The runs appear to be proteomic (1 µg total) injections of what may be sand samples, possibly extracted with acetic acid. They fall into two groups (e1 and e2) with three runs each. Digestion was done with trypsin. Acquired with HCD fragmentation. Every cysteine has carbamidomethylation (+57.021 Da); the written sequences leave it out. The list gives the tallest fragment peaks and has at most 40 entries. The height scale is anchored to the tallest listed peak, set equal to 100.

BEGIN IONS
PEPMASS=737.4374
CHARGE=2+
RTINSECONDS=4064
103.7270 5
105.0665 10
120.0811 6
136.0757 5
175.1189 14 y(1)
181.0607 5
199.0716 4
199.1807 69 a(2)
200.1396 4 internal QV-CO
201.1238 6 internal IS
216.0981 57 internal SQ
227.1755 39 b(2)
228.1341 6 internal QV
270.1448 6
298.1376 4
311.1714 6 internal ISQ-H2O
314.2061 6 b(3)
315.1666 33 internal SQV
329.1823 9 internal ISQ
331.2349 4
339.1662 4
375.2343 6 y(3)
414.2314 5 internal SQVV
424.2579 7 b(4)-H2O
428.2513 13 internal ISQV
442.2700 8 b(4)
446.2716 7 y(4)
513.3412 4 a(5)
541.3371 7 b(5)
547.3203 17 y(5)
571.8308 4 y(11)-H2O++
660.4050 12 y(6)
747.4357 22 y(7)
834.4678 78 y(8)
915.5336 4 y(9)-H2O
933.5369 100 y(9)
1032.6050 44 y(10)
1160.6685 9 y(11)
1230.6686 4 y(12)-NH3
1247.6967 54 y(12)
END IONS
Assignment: IISQVVSSITASLR (99%)
PTMs: none; Elemental formula: C64H116N18O21; Error: +2.7 ppm; Share of listed intensity explained: 92%; Cleavages seen: 11 of 13; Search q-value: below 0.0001; Order taken from the database: S12-L13